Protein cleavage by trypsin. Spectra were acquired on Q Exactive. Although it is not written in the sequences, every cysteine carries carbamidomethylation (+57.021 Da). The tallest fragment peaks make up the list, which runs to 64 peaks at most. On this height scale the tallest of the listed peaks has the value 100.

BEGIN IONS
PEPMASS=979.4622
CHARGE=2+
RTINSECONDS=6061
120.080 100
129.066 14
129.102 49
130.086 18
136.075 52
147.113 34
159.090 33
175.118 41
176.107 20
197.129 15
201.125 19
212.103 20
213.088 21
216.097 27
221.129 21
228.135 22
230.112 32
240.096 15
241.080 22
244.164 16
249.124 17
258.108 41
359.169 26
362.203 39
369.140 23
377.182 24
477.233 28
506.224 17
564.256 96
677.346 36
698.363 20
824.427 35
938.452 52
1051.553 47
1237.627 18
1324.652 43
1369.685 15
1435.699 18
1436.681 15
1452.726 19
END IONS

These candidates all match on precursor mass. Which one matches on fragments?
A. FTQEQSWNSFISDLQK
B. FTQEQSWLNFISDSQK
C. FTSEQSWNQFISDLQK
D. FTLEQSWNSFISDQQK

Answer: B

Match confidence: high, 99%
Peak identities: 120.08 [immonium F], 129.10 [y1-18], 130.09 [y1-17], 147.11 [y1], 159.09 [immonium W], 201.13 [int(IS)], 212.10 [int(TQ-18)], 216.10 [int(QS)], 221.13 [a2], 228.14 [int(LN)], 230.11 [int(TQ)], 240.10 [int(QE-18)], 249.12 [b2], 258.11 [int(QE)], 359.17 [b3-18], 362.20 [y3], 377.18 [b3], 477.23 [y4], 506.22 [b4], 564.26 [y5], 677.35 [y6], 824.43 [y7], 938.45 [y8], 1051.55 [y9], 1237.63 [y10], 1324.65 [y11], 1435.70 [y12-17], 1452.73 [y12]